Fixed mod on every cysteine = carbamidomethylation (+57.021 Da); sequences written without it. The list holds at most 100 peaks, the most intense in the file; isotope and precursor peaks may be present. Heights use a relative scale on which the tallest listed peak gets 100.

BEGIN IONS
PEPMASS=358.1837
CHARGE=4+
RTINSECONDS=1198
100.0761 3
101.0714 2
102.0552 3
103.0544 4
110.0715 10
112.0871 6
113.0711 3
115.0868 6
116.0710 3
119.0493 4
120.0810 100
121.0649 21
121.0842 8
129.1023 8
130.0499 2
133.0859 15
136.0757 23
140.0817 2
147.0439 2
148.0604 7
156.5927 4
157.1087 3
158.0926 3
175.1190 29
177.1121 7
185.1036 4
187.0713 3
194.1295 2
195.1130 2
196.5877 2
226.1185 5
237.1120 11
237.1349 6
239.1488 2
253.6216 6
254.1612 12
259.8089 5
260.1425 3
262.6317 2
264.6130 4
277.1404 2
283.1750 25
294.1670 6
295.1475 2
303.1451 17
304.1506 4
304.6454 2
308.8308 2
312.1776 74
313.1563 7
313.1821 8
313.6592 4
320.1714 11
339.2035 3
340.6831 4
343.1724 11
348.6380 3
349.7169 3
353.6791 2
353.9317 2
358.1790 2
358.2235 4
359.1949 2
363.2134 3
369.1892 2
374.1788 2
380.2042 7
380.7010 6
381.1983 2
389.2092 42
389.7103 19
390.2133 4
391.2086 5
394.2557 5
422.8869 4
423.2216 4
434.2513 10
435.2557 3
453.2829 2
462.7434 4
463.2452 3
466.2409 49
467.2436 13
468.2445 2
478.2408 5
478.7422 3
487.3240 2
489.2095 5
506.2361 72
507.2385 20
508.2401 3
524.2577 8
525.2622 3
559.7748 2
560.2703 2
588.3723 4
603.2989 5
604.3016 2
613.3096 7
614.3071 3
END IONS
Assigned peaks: y1 +R = 175.1190 | y2 +H = 312.1776 | y2 2+ = 156.5927 | y4 +PD = 524.2577 | y4 2+ = 262.6317 | y5 2+ +R = 340.6831 | y6 2+ +P = 389.2092 | y6 3+ = 259.8089 | y7 2+ +F = 462.7434 | y7 3+ = 308.8308 | y10 3+ +RAD = 422.8869 | b2 +YR = 320.1714 | b3 +A = 391.2086 | b4 +D = 506.2361 | b4 2+ = 253.6216 | b9 2+ = 559.7748 | y1-H2O = 157.1087 | y1-NH3 = 158.0926 | y2-H2O = 294.1670 | y6-H2O 2+ = 380.2042 | b2-NH3 = 303.1451 | b3-NH3 = 374.1788 | b4-NH3 = 489.2095 | a3 = 363.2134 | a4 = 478.2408 | prec-H2O 4+ = 353.6791 | int(AD) = 187.0713 | int(PR) = 254.1612 | int(RAD) = 343.1724 | int(RPD) = 369.1892 | int(PRPD) = 466.2409 | int(PRPDH) = 603.2989 | immonium H = 110.0715 | immonium R-NH3 = 112.0871 | immonium F = 120.0810 | immonium Y = 136.0757 | immonium F 13C = 121.0842 | y6 3+ 13C = 260.1425 | b2-NH3 13C = 304.1506 | y2 13C = 313.1821 | prec-H2O 4+ 13C = 353.9317 | y6 2+ 13C = 389.7103 | y6 2+ 13C2 = 390.2133 | y10 3+ 13C = 423.2216 | y7 2+ 13C = 463.2452 | int(PRPD) 13C = 467.2436 | int(PRPD) 13C2 = 468.2445 | b4 13C = 507.2385 | b4 13C2 = 508.2401 | y4 13C = 525.2622 | int(PRPDH) 13C = 604.3016
First choice: YRADFPRPDHR
Posterior probability: 99%
Alternative assignments: none
Modified residues: none
Chemical formula: C63H92N22O17
Calculated monoisotopic mass: 1428.7011 Da
Backbone bonds with an ion: 9 of 10
Protein match: Scaffold attachment factor B2 (SAFB2, Q14151)
Location: 754-764
Organism: Homo sapiens
Observed mass: 1428.706 Da
Residues the ladder does not order: P8-D9

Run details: The biological source of the sample is Homo sapiens. The digest was prepared with trypsin. Fragmentation by HCD.